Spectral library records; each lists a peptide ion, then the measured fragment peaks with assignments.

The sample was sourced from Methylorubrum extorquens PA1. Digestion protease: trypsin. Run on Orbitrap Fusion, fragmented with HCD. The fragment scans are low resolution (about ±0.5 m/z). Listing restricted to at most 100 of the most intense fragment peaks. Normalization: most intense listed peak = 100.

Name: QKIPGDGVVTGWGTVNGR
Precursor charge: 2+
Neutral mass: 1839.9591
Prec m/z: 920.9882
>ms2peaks
(129.17,15)
(130.24,4)
(173.34,5)
(175.40,4)
(222.23,18)
(223.41,4)
(227.05,4)
(232.23,8) <y(2)>
(239.14,20) <b(2)-H2O>
(240.16,31) <b(2)-NH3>
(257.19,26) <b(2)>
(270.19,14)
(278.97,3)
(324.20,8)
(325.07,4)
(328.12,4) <y(3)-H2O>
(331.22,4)
(334.13,4)
(335.21,11)
(347.22,4)
(352.21,12) <b(3)-H2O>
(353.14,20) <b(3)-NH3>
(354.64,7)
(360.22,4)
(369.21,4)
(370.19,100) <b(3)>
(371.11,20) <b(3) isotope>
(423.45,4)
(426.26,9)
(444.36,4)
(447.56,4)
(454.42,4)
(483.24,4)
(493.13,5)
(525.34,7)
(537.37,4)
(547.17,4)
(551.50,5)
(584.34,4)
(599.45,6)
(600.42,7)
(603.36,13) <y(6)>
(604.34,5) <y(6) isotope>
(618.11,4)
(622.27,9) <b(6)-NH3>
(626.98,5)
(654.40,6)
(662.42,5)
(699.68,6)
(704.40,7)
(724.83,4)
(727.78,7)
(735.51,10)
(736.67,55) <y(15)^2>
(737.43,14)
(749.89,4)
(790.39,6)
(793.26,22) <y(16)^2>
(794.24,5)
(797.61,4)
(820.55,4)
(826.88,5)
(833.92,12)
(836.00,10)
(838.92,5)
(841.34,6)
(846.26,20)
(847.40,11)
(850.00,11)
(857.49,7)
(858.57,5)
(878.10,10)
(881.52,4)
(903.81,13)
(904.46,8)
(911.89,8) <precursor-H2O^2>
(912.81,90)
(913.62,14)
(930.33,4)
(947.53,19) <y(9)>
(948.47,16)
(958.91,5)
(963.10,4)
(966.12,4)
(981.89,4)
(995.55,4) <b(10)>
(997.47,5)
(1046.67,25) <y(10)>
(1047.56,17) <y(10) isotope>
(1146.74,5)
(1202.72,13) <y(12)>
(1203.72,11) <y(12) isotope>
(1241.82,10)
(1242.73,8)
(1317.75,7) <y(13)>
(1471.82,26) <y(15)>
(1472.86,72)
(1473.80,11)
(1584.73,4)
(1585.91,9)
Confidence: confident

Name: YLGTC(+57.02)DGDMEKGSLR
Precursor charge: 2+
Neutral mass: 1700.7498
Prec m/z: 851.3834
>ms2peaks
(112.27,19)
(136.14,44)
(175.12,8) <y(1)>
(186.08,6)
(226.14,11)
(229.18,7)
(233.08,6)
(249.18,46) <a(2)>
(272.14,7)
(276.03,6)
(277.14,20) <b(2)>
(288.33,7) <y(2)>
(301.20,7)
(319.16,6)
(334.20,10) <b(3)>
(344.67,15)
(373.94,12)
(375.15,6)
(410.77,7) <y(7)^2>
(424.47,8)
(429.75,6)
(432.36,29) <y(4)>
(483.21,8)
(540.17,12)
(548.30,12)
(555.82,7)
(560.38,17) <y(5)>
(584.25,9)
(592.94,11)
(601.35,8)
(607.28,13)
(626.87,7)
(634.35,8) <y(11)^2>
(637.96,8)
(648.24,9)
(656.68,8)
(667.72,6)
(673.82,10)
(684.97,21) <y(12)^2>
(689.56,12) <y(6)>
(695.11,8)
(701.56,10)
(704.45,32) <y(13)-H2O^2>
(705.30,13)
(708.52,13)
(710.46,7) <b(6)>
(713.51,100) <y(13)^2>
(714.25,6)
(728.30,7)
(760.59,7)
(761.23,6)
(766.43,8)
(767.12,6)
(770.07,53) <y(14)^2>
(772.64,18)
(774.62,10)
(784.19,13)
(795.30,20)
(802.15,10)
(816.51,9)
(819.99,6)
(820.67,14) <y(7)>
(825.12,6)
(829.42,7)
(833.13,7)
(833.94,51)
(838.04,7)
(840.00,9)
(842.43,70) <precursor-H2O^2>
(843.27,9)
(844.14,9)
(879.90,13)
(883.36,8)
(903.97,11)
(904.86,15)
(910.81,13)
(929.94,8)
(942.68,6)
(954.68,10)
(957.43,7)
(981.54,6)
(992.63,25) <y(9)>
(1015.28,9)
(1017.02,7)
(1062.68,11)
(1064.52,6)
(1065.53,6)
(1068.53,8)
(1069.31,8)
(1077.91,6)
(1089.50,9)
(1090.63,7)
(1107.63,33) <y(10)>
(1204.22,11)
(1242.87,7)
(1267.64,17) <y(11)>
(1268.70,9) <y(11) isotope>
(1349.24,11)
(1425.67,21) <y(13)>
(1426.70,8) <y(13) isotope>
Confidence: confident

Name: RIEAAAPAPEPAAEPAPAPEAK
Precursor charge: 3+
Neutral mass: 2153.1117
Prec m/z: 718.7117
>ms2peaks
(129.28,4)
(141.12,6)
(169.04,29)
(186.04,4)
(199.19,3)
(218.26,4) <y(2)>
(227.12,17)
(229.10,3)
(240.21,8)
(272.39,4)
(298.13,4)
(306.35,3)
(324.11,5)
(341.17,6)
(342.18,5)
(351.31,3)
(355.20,7)
(368.44,3)
(369.08,16)
(385.82,5)
(390.78,8) <b(8)^2 or y(8)^2>
(395.26,6)
(426.15,4)
(440.04,8)
(442.84,4)
(444.28,4) <y(4)>
(466.08,3)
(480.46,4)
(487.22,3)
(497.94,3)
(520.24,3)
(532.40,3)
(541.42,6) <b(5)>
(542.44,2) <b(5) isotope>
(547.57,3)
(553.24,2)
(555.61,3)
(566.77,3)
(573.32,4)
(574.94,25) <y(12)^2>
(575.78,2)
(579.39,4)
(585.29,6)
(588.45,5)
(595.24,3)
(612.30,43) <y(6) or b(6)>
(613.35,15)
(614.34,7)
(615.75,4)
(624.60,4)
(664.78,4)
(670.57,4)
(681.92,3)
(683.15,6)
(688.52,4)
(692.31,7)
(696.91,3)
(700.74,9)
(739.37,5)
(752.63,11) <a(8)>
(753.62,6)
(761.78,6)
(763.51,6)
(764.69,4)
(772.61,10)
(780.55,100) <y(8) or b(8)>
(781.59,45)
(782.69,10)
(786.43,3)
(821.12,5)
(829.52,3)
(830.70,6)
(831.71,6)
(834.71,2)
(835.62,4)
(838.51,4)
(850.89,4)
(858.96,4)
(870.43,4)
(877.97,3)
(882.00,3)
(885.53,2)
(891.56,3) <y(9)-H2O>
(895.15,3)
(909.63,5) <y(9)>
(931.58,3)
(978.70,4)
(979.49,3)
(980.69,3)
(981.79,3)
(993.94,2)
(1006.68,25) <b(10)>
(1007.72,14) <b(10) isotope>
(1008.56,6)
(1051.76,3) <y(11)>
(1071.55,3)
(1149.74,5)
(1183.98,3)
(1192.56,2)
(1431.01,3)
Confidence: confident

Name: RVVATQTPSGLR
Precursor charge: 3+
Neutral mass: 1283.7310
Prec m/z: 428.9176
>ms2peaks
(110.26,4)
(120.19,6)
(129.08,14) <a(1) or b(2)^2>
(130.15,5)
(157.08,5)
(158.09,4)
(167.11,5)
(169.18,5)
(175.06,26) <y(1)>
(183.24,6)
(185.14,4)
(193.11,6)
(201.20,6)
(212.15,5)
(240.02,5)
(241.24,6)
(255.17,17)
(255.90,6)
(262.06,7)
(264.14,5)
(265.13,25) <y(5)^2>
(267.12,16)
(268.00,4)
(272.19,21)
(284.14,20)
(285.24,12)
(288.15,4) <y(2)>
(319.29,6)
(322.25,12)
(327.14,9) <y(3)-H2O or a(3)>
(340.99,10)
(342.13,7)
(342.83,5)
(345.17,6) <y(3)>
(346.09,5)
(347.34,7)
(353.14,9)
(355.32,22) <b(3)>
(356.27,6) <b(3) isotope>
(358.93,10)
(361.12,7)
(361.99,5)
(370.42,7)
(375.08,7)
(380.11,10) <y(7)^2>
(381.75,6)
(383.15,5)
(395.88,9)
(397.32,22)
(398.17,18)
(399.21,7)
(402.51,6)
(408.34,9) <b(4)-H2O>
(411.17,7)
(414.16,4)
(415.28,4)
(419.95,6)
(421.05,5)
(422.60,6)
(425.16,5)
(426.23,24) <b(4)>
(432.19,100) <y(4)>
(433.17,24) <y(4) isotope>
(442.35,4)
(444.28,5)
(462.26,4)
(466.27,4)
(477.59,4)
(478.23,6)
(482.31,7)
(483.39,10)
(499.32,9) <b(10)^2 or a(5)>
(500.30,5)
(503.05,5)
(509.30,14) <b(5)-H2O>
(511.36,7)
(513.24,4)
(526.68,8)
(527.53,16)
(529.36,74) <y(5)>
(530.25,16) <y(5) isotope>
(531.28,5)
(535.19,5)
(544.40,10)
(545.31,13)
(555.28,6)
(570.32,4)
(593.95,4)
(598.31,4)
(613.65,4)
(627.58,4)
(630.28,9) <y(6)>
(655.38,32) <b(6)>
(656.44,7) <b(6) isotope>
(695.34,6)
(701.48,4)
(712.71,6)
(723.44,6)
(728.50,4)
(757.75,4)
Confidence: confident

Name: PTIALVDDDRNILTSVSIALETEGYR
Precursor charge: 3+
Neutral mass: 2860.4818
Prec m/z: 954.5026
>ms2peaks
(129.25,45)
(171.10,31) <a(2)>
(173.20,46)
(175.19,27) <y(1)>
(181.23,54)
(199.15,88) <b(2)>
(252.73,28)
(284.12,36)
(294.43,29)
(312.32,31) <b(3)>
(357.14,28)
(383.29,32) <b(4)>
(386.19,31)
(395.24,43) <y(3)>
(397.22,27)
(466.33,43)
(496.34,31) <b(5)>
(537.77,34)
(548.91,29) <b(10)^2>
(551.95,29)
(569.41,33)
(572.36,31)
(573.20,27)
(606.50,42)
(621.86,29)
(625.35,55) <y(5)>
(631.49,33)
(648.58,30)
(654.33,38)
(661.56,38)
(662.64,83)
(663.53,34)
(667.51,45)
(684.55,27)
(698.40,84)
(705.01,28)
(709.27,27)
(714.35,34)
(719.36,80)
(731.81,31)
(732.77,31)
(743.50,29)
(754.34,89) <y(6)>
(769.87,43) <y(14)^2 or b(14)^2>
(773.22,35)
(782.26,29)
(794.23,31)
(795.26,64)
(795.99,28)
(804.04,94)
(806.47,29)
(811.13,72)
(820.54,80)
(835.55,29)
(839.74,39)
(853.82,44)
(859.36,94)
(867.61,86) <y(7)>
(871.07,45)
(884.55,31)
(888.25,38)
(898.93,72)
(901.35,51)
(903.74,28)
(905.53,39)
(908.23,29)
(913.88,28)
(934.08,57)
(938.48,100) <y(8)>
(939.62,59) <y(8) isotope>
(945.60,46)
(946.21,32)
(949.05,34)
(950.51,46)
(1002.54,36)
(1012.55,43)
(1029.37,44)
(1031.51,34)
(1051.60,51) <y(9)>
(1052.47,27) <y(9) isotope>
(1054.49,45)
(1060.61,35)
(1061.37,62)
(1069.07,37)
(1077.89,31)
(1085.41,45)
(1097.70,36)
(1118.01,41)
(1125.01,37)
(1134.49,80)
(1138.66,98) <y(10)>
(1139.63,61) <y(10) isotope>
(1144.36,45)
(1162.01,42)
(1184.67,31)
(1200.81,26)
(1211.79,32)
(1269.60,33)
(1276.18,60)
(1437.02,27)
Confidence: confident

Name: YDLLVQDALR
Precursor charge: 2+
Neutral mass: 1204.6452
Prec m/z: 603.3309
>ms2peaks
(120.17,19)
(129.10,15)
(130.14,5)
(136.15,34)
(141.17,8)
(143.20,15)
(169.05,7)
(173.25,7)
(175.19,13) <y(1)>
(185.28,11)
(199.23,14)
(200.35,6)
(212.15,6)
(213.06,8)
(222.50,5)
(227.19,13)
(229.99,6)
(233.03,19)
(251.10,7) <a(2)>
(271.99,7)
(279.03,55) <b(2)>
(288.22,6) <y(2)>
(300.15,6)
(303.20,5)
(315.25,6)
(319.10,9)
(331.10,16)
(342.24,11) <y(3)-NH3 or y(6)-H2O^2>
(343.19,9)
(346.33,8)
(355.36,6)
(359.31,20) <y(3)>
(369.31,5)
(371.15,6)
(374.25,11) <b(3)-H2O>
(386.21,8)
(392.13,39) <b(3)>
(393.09,9) <b(3) isotope>
(402.58,6)
(410.25,10)
(415.14,6)
(424.51,17)
(425.31,14)
(436.53,5)
(438.86,8)
(441.00,9)
(443.14,5)
(444.24,10)
(445.34,12)
(446.12,6)
(460.39,6)
(462.23,5)
(469.36,6)
(472.31,7)
(474.34,16) <y(4)>
(475.30,9)
(489.29,11)
(491.38,6)
(505.22,16) <b(4)>
(510.04,7)
(516.86,8)
(517.64,5)
(536.81,9)
(547.96,7)
(556.53,11)
(564.90,6)
(571.62,6)
(575.83,7)
(576.76,9)
(585.47,9)
(594.42,6)
(596.44,19)
(627.81,6)
(645.55,7)
(663.15,7)
(670.65,6)
(676.46,8)
(680.34,9)
(681.54,7)
(682.83,6)
(684.19,8)
(687.24,7)
(701.42,100) <y(6)>
(702.42,22) <y(6) isotope>
(715.14,7)
(731.59,5)
(735.49,8)
(747.21,5)
(751.37,14)
(759.56,6)
(814.59,25) <y(7)>
(815.55,14) <y(7) isotope>
(819.75,12)
(848.48,21)
(849.49,15)
(850.57,5)
(894.81,6)
(927.57,18) <y(8)>
(928.78,8)
(1042.61,5) <y(9)>
Confidence: confident